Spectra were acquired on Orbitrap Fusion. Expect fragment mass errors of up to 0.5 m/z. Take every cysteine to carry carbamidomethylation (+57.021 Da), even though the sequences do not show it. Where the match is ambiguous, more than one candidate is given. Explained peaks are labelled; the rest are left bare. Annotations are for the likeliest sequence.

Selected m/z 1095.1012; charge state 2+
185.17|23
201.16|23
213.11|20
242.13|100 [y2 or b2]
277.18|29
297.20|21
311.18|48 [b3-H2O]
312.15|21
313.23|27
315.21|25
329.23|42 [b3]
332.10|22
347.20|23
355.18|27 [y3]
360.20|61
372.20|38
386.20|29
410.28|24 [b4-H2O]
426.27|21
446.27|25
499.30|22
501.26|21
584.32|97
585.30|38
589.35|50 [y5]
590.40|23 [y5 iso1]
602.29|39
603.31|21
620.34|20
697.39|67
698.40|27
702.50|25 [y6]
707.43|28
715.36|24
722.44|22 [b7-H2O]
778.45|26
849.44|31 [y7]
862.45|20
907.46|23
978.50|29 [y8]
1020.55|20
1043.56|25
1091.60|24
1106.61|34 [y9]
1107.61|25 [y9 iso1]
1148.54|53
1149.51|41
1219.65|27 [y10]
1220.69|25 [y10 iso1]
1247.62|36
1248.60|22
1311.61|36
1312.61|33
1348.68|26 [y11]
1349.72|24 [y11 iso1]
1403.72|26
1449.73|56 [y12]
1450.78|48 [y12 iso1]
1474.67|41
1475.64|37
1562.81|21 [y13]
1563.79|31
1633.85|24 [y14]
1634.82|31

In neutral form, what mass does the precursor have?
Evaluating 2 × (m/z − 1.00728) gives 2188.188 Da.

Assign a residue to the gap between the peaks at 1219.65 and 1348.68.
With a residue mass of 129.04, glutamate (E) matches the gap of 129.03.

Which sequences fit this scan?
LQSVQALTEIQEFISFISK(+8)
How sure: 0.99

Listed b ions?
b3.

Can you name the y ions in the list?
y3, y5, y6, y7, y8, y9, y10, y11, y12, y13 and y14.